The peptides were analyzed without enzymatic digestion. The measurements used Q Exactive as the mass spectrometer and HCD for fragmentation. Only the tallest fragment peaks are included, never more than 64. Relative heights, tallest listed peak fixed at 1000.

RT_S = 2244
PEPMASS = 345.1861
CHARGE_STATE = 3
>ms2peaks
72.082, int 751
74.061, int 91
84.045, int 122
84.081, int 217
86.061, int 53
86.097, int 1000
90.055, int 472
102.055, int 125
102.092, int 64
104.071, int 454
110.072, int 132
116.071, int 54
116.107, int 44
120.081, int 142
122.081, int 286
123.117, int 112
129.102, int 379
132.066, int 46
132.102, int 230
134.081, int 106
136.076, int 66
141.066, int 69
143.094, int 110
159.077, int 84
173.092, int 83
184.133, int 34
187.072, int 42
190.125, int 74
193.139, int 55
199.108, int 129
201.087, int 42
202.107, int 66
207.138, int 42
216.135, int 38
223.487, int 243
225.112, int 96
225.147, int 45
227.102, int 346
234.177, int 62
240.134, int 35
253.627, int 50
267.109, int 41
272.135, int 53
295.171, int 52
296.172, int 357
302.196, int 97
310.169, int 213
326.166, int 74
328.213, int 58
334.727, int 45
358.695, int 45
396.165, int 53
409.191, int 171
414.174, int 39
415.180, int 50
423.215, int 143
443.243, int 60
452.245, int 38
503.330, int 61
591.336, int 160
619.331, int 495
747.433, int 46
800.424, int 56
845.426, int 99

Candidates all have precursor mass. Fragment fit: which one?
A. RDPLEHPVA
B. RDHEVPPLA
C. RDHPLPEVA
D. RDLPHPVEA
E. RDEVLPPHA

C. Matched fragment ions of the b and y series: 4 for A, 3 for B, 9 for C, 5 for D and 2 for E.

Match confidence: 99%
Annotation: {"90.055": "y(1) +A", "272.135": "b(2) +RD", "409.191": "b(3) +H", "253.627": "b(4)^2 +P", "619.331": "b(5) +L", "310.169": "b(5)^2", "358.695": "b(6)^2 +P", "845.426": "b(7) +E", "423.215": "b(7)^2", "591.336": "a(5)", "72.082": "Imm-V", "84.045": "Imm-E-18", "86.097": "Imm-L/I", "102.055": "Imm-E", "110.072": "Imm-H"}